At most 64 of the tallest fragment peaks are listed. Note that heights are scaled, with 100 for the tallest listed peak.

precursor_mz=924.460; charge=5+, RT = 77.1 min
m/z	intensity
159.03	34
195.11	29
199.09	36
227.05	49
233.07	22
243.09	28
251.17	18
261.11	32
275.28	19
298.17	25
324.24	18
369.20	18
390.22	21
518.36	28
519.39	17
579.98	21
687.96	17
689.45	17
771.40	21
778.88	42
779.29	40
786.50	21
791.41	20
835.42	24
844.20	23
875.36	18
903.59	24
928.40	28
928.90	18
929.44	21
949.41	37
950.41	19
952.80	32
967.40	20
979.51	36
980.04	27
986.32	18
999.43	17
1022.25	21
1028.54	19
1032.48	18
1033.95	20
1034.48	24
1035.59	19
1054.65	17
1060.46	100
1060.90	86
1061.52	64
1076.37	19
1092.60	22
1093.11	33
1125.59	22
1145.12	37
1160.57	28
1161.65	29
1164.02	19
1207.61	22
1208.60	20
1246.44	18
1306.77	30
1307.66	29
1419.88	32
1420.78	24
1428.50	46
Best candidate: FLEWMQNPEAPPPPEPTWEEQQTSVLHLVGDNFRETLKK, high
Modified residues: none
Elemental formula: C210H313N53O63S
Matched intensity: 41%
Protein: Protein disulfide-isomerase A5 (PDIA5, Q14554)
Organism: Homo sapiens
Fragment assignments: y2 (275.28) | y8(2+) (518.36) | y10 (1207.61) | y11 (1306.77) | y12 (1419.88) | y13(2+) (778.88) | y24(2+) (1428.50) | y24(3+) (952.80) | y27(3+) (1060.46) | b2 (261.11) | b3 (390.22) | b6 (835.42) | b7 (949.41) | b10 (1246.44) | y7-18 (903.59) | b2-18 (243.09) | b5-18 (689.45) | b8-18 (1028.54) | a2 (233.07) | imm. W (159.03) | b7 13C (950.41) | y10 13C (1208.60) | y11 13C (1307.66) | y12 13C (1420.78)

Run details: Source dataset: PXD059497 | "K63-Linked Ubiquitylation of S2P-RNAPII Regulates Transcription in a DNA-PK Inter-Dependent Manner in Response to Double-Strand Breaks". Sample: Homo sapiens. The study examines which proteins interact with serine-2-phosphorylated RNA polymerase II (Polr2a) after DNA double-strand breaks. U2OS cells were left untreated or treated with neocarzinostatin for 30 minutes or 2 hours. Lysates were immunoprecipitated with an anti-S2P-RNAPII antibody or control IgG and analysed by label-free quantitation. Sample conditions: strain: U2OS; material: cell lysate immunoprecipitate; treatment: neocarzinostatin; time: 2 h; antibody: S2P-RNAPII; extract: immunoprecipitation, on-bead digestion. Digestion: trypsin. The spectra come from Orbitrap Fusion Lumos, and fragmentation was by HCD. Fragment m/z values are accurate only to about 0.5.